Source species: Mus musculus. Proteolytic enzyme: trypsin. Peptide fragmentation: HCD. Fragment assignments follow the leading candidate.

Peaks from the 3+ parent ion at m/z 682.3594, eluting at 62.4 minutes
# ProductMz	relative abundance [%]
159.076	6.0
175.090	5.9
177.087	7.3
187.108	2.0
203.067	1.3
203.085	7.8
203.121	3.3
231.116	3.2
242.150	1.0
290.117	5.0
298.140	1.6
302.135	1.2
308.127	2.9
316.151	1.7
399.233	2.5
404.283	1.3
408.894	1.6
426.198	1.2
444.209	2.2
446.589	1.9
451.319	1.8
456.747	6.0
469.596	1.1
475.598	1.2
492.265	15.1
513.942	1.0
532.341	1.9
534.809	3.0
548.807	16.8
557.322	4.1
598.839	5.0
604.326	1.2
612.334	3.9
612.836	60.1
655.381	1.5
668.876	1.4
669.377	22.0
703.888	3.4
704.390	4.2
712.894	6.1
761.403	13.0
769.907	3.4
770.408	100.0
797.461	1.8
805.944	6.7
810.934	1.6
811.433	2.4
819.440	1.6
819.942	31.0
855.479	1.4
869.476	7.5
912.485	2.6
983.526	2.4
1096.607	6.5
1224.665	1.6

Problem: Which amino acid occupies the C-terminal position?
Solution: Serine, symbol S.

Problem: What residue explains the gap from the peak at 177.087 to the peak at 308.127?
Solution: For a gap of 131.040, the match is methionine (M), with residue mass 131.040.

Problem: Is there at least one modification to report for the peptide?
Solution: Yes. The peptide carries the following: a TMTpro tag on the N-terminus.

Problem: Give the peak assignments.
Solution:
770.408,b11 2+
612.836,b8 2+
819.942,b12 2+
669.377,b9 2+
548.807,b7 2+
492.265,b6 2+
761.403,b11-H2O 2+
203.085,internal-MA
869.476,b13 2+
177.087,y2
1096.607,b7
712.894,b10 2+
159.076,y2-H2O
456.747,b5 2+
175.090,internal-MA-CO
290.117,y3-H2O
704.390,b10-H2O 2+ isotope
703.888,b10-H2O 2+
203.121,internal-VM-CO
231.116,internal-VM
308.127,y3
912.485,b5
399.233,b4 2+
811.433,b12-NH3 2+
983.526,b6
444.209,internal-QISD
532.341,b2
797.461,b4
316.151,internal-ISD
298.140,internal-ISD-H2O
1224.665,b8
810.934,b12-H2O 2+
404.283,b1
203.067,internal-SD
302.135,internal-SDV
604.326,b8-NH3 2+
242.150,internal-LQ

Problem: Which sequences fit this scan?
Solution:
1. [+304.2071]-VQHQDALQISDVVMAS - confident, 99%

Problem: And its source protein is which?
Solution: Importin subunit beta-1 (Kpnb1, P70168), residues 595 to 610.

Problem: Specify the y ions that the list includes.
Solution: y2 and y3.

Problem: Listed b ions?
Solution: b1, b2, b4, b5, b6, b7, b8, b9, b10, b11, b12 and b13.

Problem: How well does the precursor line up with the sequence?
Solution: The error is -1.0 ppm relative to the theoretical m/z of 682.3601.